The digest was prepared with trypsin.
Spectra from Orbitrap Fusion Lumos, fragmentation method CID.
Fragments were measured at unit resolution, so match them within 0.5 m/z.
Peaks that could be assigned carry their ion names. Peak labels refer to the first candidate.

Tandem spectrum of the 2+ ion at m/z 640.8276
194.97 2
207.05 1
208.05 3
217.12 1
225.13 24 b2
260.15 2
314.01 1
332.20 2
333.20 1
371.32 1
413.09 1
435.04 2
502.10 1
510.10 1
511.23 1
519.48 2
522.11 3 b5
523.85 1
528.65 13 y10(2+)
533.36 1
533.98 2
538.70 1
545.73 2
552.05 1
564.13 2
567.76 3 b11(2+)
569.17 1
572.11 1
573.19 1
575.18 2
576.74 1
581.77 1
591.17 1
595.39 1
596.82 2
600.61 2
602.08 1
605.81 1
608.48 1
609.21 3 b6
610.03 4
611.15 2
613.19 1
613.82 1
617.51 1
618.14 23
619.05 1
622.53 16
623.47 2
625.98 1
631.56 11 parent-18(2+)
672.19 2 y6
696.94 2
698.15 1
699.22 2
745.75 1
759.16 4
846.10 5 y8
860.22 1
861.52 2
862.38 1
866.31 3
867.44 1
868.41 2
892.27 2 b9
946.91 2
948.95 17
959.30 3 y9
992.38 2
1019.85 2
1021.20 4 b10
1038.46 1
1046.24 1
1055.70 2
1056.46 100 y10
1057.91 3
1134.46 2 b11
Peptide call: SHPLSSPADEIK
Probability: 99%
Alternatives: none
Formula: C55H89N15O20 | Share of listed intensity explained: 53% | Bonds covered: 8 of 11 | Organism: Mus musculus | Observed mass: 1279.641 Da | Peptide ends: one end was not made by the enzyme | Residues the ladder does not order: S1-H2, P7-D9